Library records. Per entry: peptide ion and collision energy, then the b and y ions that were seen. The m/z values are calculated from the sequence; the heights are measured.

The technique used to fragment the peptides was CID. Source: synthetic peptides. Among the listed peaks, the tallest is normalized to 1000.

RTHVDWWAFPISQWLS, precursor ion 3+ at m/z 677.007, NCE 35
198.111 = 1 [b3²⁺], 219.134 = 32 [y2], 258.156 = 5 [b2], 305.159 = 6 [b5²⁺], 395.215 = 10 [b3], 398.198 = 25 [b6²⁺], 405.213 = 56 [y3], 491.238 = 93 [b7²⁺],
494.283 = 20 [b4], 526.757 = 505 [b8²⁺], 533.272 = 13 [y4], 600.291 = 772 [b9²⁺], 609.310 = 95 [b5], 620.304 = 201 [y5], 648.817 = 1000 [b10²⁺], 705.359 = 124 [b11²⁺],
733.388 = 10 [y6], 748.875 = 59 [b12²⁺], 795.390 = 27 [b6], 812.905 = 608 [b13²⁺], 830.441 = 300 [y7], 886.433 = 33 [y14²⁺], 905.944 = 738 [b14²⁺], 962.486 = 202 [b15²⁺],
977.509 = 108 [y8], 981.469 = 12 [b7], 1048.546 = 19 [y9], 1052.506 = 34 [b8], 1199.574 = 15 [b9], 1234.625 = 2 [y10], 1496.743 = 1 [b12]

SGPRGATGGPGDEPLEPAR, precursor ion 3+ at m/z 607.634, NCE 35
175.119 = 5 [y1], 199.611 = 1 [b4²⁺], 228.122 = 1 [b5²⁺], 242.114 = 1 [b3], 246.156 = 2 [y2], 293.171 = 4 [y5²⁺], 314.164 = 2 [b7²⁺], 341.698 = 582 [y6²⁺],
343.209 = 382 [y3], 371.186 = 11 [b9²⁺], 398.215 = 10 [b4], 406.219 = 26 [y7²⁺], 419.712 = 13 [b10²⁺], 448.223 = 59 [b11²⁺], 463.733 = 9 [y8²⁺], 472.251 = 125 [y4],
505.736 = 211 [b12²⁺], 526.273 = 43 [b6], 540.770 = 305 [y10²⁺], 569.280 = 59 [y11²⁺], 570.257 = 1000 [b13²⁺], 585.336 = 87 [y5], 597.791 = 51 [y12²⁺], 618.784 = 31 [b14²⁺],
627.321 = 54 [b7], 648.315 = 18 [y13²⁺], 675.326 = 100 [b15²⁺], 682.388 = 997 [y6], 684.342 = 102 [b8], 712.344 = 12 [y15²⁺], 739.847 = 438 [b16²⁺], 741.364 = 269 [b9],
790.395 = 1 [y16²⁺], 811.431 = 117 [y7], 823.892 = 22 [b18²⁺], 838.417 = 6 [b10], 838.921 = 6 [y17²⁺], 867.432 = 3 [y18²⁺], 895.438 = 24 [b11], 926.458 = 45 [y8],
983.479 = 18 [y9], 1010.465 = 43 [b12], 1080.532 = 3 [y10], 1137.553 = 1 [y11], 1139.508 = 205 [b13]

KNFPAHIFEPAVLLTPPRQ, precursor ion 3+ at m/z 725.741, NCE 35
243.145 = 8 [b2], 244.137 = 8 [b4²⁺], 249.145 = 5 [y4²⁺], 299.669 = 3 [y5²⁺], 303.178 = 13 [y2], 348.185 = 10 [b6²⁺], 356.211 = 7 [y6²⁺], 390.214 = 12 [b3],
400.230 = 17 [y3], 404.727 = 15 [b7²⁺], 462.287 = 7 [y8²⁺], 478.261 = 14 [b8²⁺], 487.266 = 10 [b4], 497.283 = 521 [y4], 542.782 = 66 [b9²⁺], 546.332 = 40 [y10²⁺],
558.303 = 18 [b5], 591.309 = 32 [b10²⁺], 598.331 = 350 [y5], 610.854 = 22 [y11²⁺], 626.827 = 58 [b11²⁺], 676.362 = 225 [b12²⁺], 684.388 = 26 [y12²⁺], 695.362 = 53 [b6],
711.415 = 246 [y6], 732.904 = 75 [b13²⁺], 789.446 = 615 [b14²⁺], 808.446 = 32 [b7], 809.459 = 25 [y14²⁺], 824.499 = 121 [y7], 839.969 = 1000 [b15²⁺], 844.978 = 28 [y15²⁺],
888.496 = 14 [b16²⁺], 893.504 = 25 [y16²⁺], 923.567 = 34 [y8], 955.515 = 33 [b8], 967.038 = 40 [y17²⁺], 994.604 = 16 [y9], 1015.073 = 186 [b18²⁺], 1024.060 = 53 [y18²⁺],
1084.557 = 54 [b9], 1091.657 = 33 [y10], 1181.610 = 4 [b10], 1220.700 = 5 [y11], 1252.647 = 9 [b11], 1351.716 = 5 [b12], 1367.768 = 4 [y12], 1464.800 = 3 [b13],
1480.852 = 1 [y13], 1577.884 = 1 [b14], 1678.932 = 1 [b15]

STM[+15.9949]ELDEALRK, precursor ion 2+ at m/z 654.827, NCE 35
189.087 = 8 [b2], 303.214 = 130 [y2], 336.122 = 36 [b3], 366.206 = 9 [y6²⁺], 416.298 = 97 [y3], 422.748 = 18 [y7²⁺], 465.165 = 133 [b4], 487.269 = 341 [y8²⁺],
487.335 = 341 [y4], 560.787 = 525 [y9²⁺], 578.249 = 77 [b5], 581.774 = 80 [b10²⁺], 611.311 = 134 [y10²⁺], 616.378 = 1000 [y5], 693.276 = 224 [b6], 731.405 = 496 [y6],
822.319 = 36 [b7], 844.489 = 336 [y7], 893.356 = 39 [b8], 973.531 = 168 [y8], 1006.440 = 28 [b9], 1120.567 = 56 [y9], 1162.541 = 137 [b10]

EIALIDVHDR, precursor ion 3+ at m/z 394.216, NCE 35
145.577 = 1 [y2²⁺], 175.119 = 4 [y1], 214.106 = 9 [y3²⁺], 243.134 = 14 [b2], 290.146 = 9 [y2], 314.171 = 222 [b3], 321.154 = 1000 [y5²⁺], 427.205 = 10 [y3],
427.255 = 10 [b4], 434.238 = 423 [y7²⁺], 446.250 = 1 [b8²⁺], 469.756 = 378 [y8²⁺], 503.764 = 1 [b9²⁺], 526.273 = 6 [y4], 526.298 = 6 [y9²⁺], 540.339 = 1 [b5],
641.300 = 5 [y5], 655.366 = 7 [b6], 754.384 = 2 [y6], 754.435 = 2 [b7]

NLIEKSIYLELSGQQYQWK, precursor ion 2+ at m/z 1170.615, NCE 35
333.192 = 52 [y2], 341.218 = 35 [b3], 461.251 = 95 [y3], 470.261 = 83 [b4], 537.813 = 7 [b9²⁺], 569.288 = 8 [y9²⁺], 598.356 = 61 [b5], 602.335 = 86 [b10²⁺],
624.314 = 276 [y4], 685.388 = 109 [b6], 690.351 = 7 [y11²⁺], 702.393 = 34 [b12²⁺], 730.903 = 61 [b13²⁺], 752.373 = 126 [y5], 798.472 = 122 [b7], 828.425 = 4 [y13²⁺],
858.962 = 40 [b15²⁺], 871.941 = 20 [y14²⁺], 880.431 = 120 [y6], 935.989 = 254 [y15²⁺], 937.453 = 788 [y7], 940.494 = 53 [b16²⁺], 961.535 = 158 [b8], 1004.523 = 66 [b17²⁺],
1024.485 = 1000 [y8], 1057.052 = 209 [y17²⁺], 1074.619 = 282 [b9], 1097.563 = 179 [b18²⁺], 1113.594 = 36 [y18²⁺], 1137.569 = 793 [y9], 1203.662 = 193 [b10], 1266.611 = 591 [y10],
1316.746 = 450 [b11], 1379.695 = 537 [y11], 1403.778 = 353 [b12], 1460.800 = 71 [b13], 1542.759 = 880 [y12], 1588.858 = 141 [b14], 1655.843 = 281 [y13], 1716.917 = 114 [b15],
1742.875 = 491 [y14], 1870.970 = 84 [y15], 1879.980 = 128 [b16]

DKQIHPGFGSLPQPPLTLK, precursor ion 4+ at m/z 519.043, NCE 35
147.113 = 1 [y1], 181.126 = 1 [y3²⁺], 208.115 = 1 [b5³⁺], 237.668 = 2 [y4²⁺], 240.466 = 3 [b6³⁺], 243.140 = 3 [b4²⁺], 244.129 = 5 [b2], 259.473 = 4 [b7³⁺],
260.197 = 5 [y2], 286.194 = 1 [y5²⁺], 308.496 = 1 [b8³⁺], 311.669 = 4 [b5²⁺], 327.503 = 1 [b9³⁺], 334.721 = 120 [y6²⁺], 356.514 = 12 [b10³⁺], 360.195 = 3 [b6²⁺],
361.245 = 5 [y3], 372.188 = 12 [b3], 388.706 = 15 [b7²⁺], 394.208 = 5 [b11³⁺], 426.559 = 59 [b12³⁺], 447.276 = 346 [y8²⁺], 462.240 = 29 [b8²⁺], 469.246 = 423 [b13³⁺],
474.329 = 12 [y4], 485.272 = 11 [b4], 490.751 = 20 [b9²⁺], 501.597 = 74 [b14³⁺], 503.818 = 51 [y9²⁺], 530.300 = 6 [y15³⁺], 534.267 = 54 [b10²⁺], 547.334 = 17 [y10²⁺],
567.994 = 12 [y16³⁺], 571.381 = 39 [y5], 571.642 = 39 [b16³⁺], 575.845 = 4 [y11²⁺], 590.809 = 1000 [b11²⁺], 605.325 = 11 [b17³⁺], 610.681 = 10 [y17³⁺], 622.331 = 13 [b5],
639.336 = 67 [b12²⁺], 643.019 = 10 [b18³⁺], 649.379 = 17 [y12²⁺], 668.434 = 549 [y6], 677.890 = 8 [y13²⁺], 703.365 = 144 [b13²⁺], 726.417 = 5 [y14²⁺], 751.891 = 1 [b14²⁺],
776.405 = 3 [b7], 796.493 = 12 [y7], 851.488 = 1 [y16²⁺], 907.483 = 4 [b17²⁺], 915.517 = 1 [y17²⁺], 923.473 = 2 [b8], 980.495 = 1 [b9], 1067.527 = 3 [b10],
1180.611 = 1 [b11]

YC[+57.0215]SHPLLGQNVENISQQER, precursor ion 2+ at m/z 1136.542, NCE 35
432.220 = 24 [y3], 548.192 = 258 [b4], 560.279 = 67 [y4], 635.306 = 7 [b11²⁺], 645.245 = 50 [b5], 647.311 = 340 [y5], 672.829 = 7 [y11²⁺], 756.849 = 9 [b13²⁺],
758.329 = 197 [b6], 760.395 = 141 [y6], 813.391 = 17 [b14²⁺], 862.950 = 234 [y15²⁺], 871.413 = 435 [b7], 874.438 = 343 [y7], 920.936 = 21 [b16²⁺], 928.435 = 84 [b8],
931.479 = 196 [y16²⁺], 974.995 = 196 [y17²⁺], 1003.480 = 277 [y8], 1049.487 = 26 [b18²⁺], 1055.011 = 42 [y18²⁺], 1056.493 = 221 [b9], 1102.549 = 186 [y9], 1170.536 = 70 [b10],
1216.592 = 174 [y10], 1269.604 = 124 [b11], 1344.650 = 124 [y11], 1398.647 = 156 [b12], 1401.672 = 1000 [y12], 1512.690 = 82 [b13], 1514.756 = 307 [y13], 1625.774 = 149 [b14],
1627.840 = 135 [y14], 1712.806 = 44 [b15], 1724.893 = 937 [y15], 1840.865 = 64 [b16], 1948.984 = 10 [y17], 1968.923 = 18 [b17]

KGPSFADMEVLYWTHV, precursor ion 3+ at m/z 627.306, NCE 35
186.124 = 2 [b2], 255.145 = 68 [y2], 259.142 = 3 [b5²⁺], 283.176 = 5 [b3], 352.174 = 8 [b7²⁺], 353.171 = 62 [y5²⁺], 356.193 = 81 [y3], 370.208 = 8 [b4],
409.713 = 98 [y6²⁺], 417.694 = 13 [b8²⁺], 459.248 = 60 [y7²⁺], 482.216 = 90 [b9²⁺], 523.769 = 18 [y8²⁺], 531.750 = 425 [b10²⁺], 542.272 = 390 [y4], 588.292 = 610 [b11²⁺],
588.314 = 610 [b6], 589.289 = 558 [y9²⁺], 646.803 = 28 [y10²⁺], 669.824 = 516 [b12²⁺], 682.321 = 14 [y11²⁺], 703.341 = 30 [b7], 705.336 = 645 [y5], 755.855 = 18 [y12²⁺],
762.863 = 231 [b13²⁺], 799.371 = 26 [y13²⁺], 813.387 = 316 [b14²⁺], 818.420 = 236 [y6], 834.381 = 46 [b8], 876.409 = 46 [y15²⁺], 881.917 = 1000 [b15²⁺], 917.488 = 38 [y7],
963.424 = 107 [b9], 1046.531 = 6 [y8], 1062.492 = 144 [b10], 1175.577 = 40 [b11], 1177.571 = 7 [y9], 1292.598 = 1 [y10], 1338.640 = 3 [b12], 1597.736 = 1 [y13]